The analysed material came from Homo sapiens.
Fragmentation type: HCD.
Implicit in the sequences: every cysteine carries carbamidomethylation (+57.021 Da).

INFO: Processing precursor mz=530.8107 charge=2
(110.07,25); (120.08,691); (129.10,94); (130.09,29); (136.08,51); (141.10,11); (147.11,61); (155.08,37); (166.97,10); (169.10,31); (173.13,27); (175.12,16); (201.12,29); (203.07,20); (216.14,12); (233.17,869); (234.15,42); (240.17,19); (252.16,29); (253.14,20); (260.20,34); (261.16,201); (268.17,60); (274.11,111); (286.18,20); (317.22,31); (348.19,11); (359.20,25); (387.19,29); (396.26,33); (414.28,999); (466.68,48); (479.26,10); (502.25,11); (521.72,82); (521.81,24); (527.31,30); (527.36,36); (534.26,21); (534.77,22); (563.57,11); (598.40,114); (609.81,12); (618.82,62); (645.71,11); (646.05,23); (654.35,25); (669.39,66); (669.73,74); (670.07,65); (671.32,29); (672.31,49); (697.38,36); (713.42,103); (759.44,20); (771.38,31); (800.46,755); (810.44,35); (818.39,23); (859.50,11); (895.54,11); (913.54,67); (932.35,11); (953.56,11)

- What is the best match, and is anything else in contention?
  FLSDAIPGLK, 0.99

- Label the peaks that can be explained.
  m/z 120.08: imm(F)
m/z 129.10: y1-H2O
m/z 130.09: y1-NH3
m/z 147.11: y1
m/z 155.08: int PG
m/z 173.13: int LS-CO
m/z 201.12: int LS
m/z 203.07: int SD
m/z 233.17: a2
m/z 260.20: y2
m/z 261.16: b2
m/z 268.17: int IPG
m/z 274.11: int SDA
m/z 317.22: y3
m/z 348.19: b3
m/z 387.19: int LSDA
m/z 396.26: y4-H2O
m/z 414.28: y4
m/z 521.81: parent-H2O 2+
m/z 527.36: y5
m/z 534.26: b5
m/z 598.40: y6
m/z 713.42: y7
m/z 800.46: y8
m/z 895.54: y9-H2O
m/z 913.54: y9

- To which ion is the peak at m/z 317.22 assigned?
  Ion y3 is the peak at m/z 317.22: the last 3 residues (GLK), charge 1+.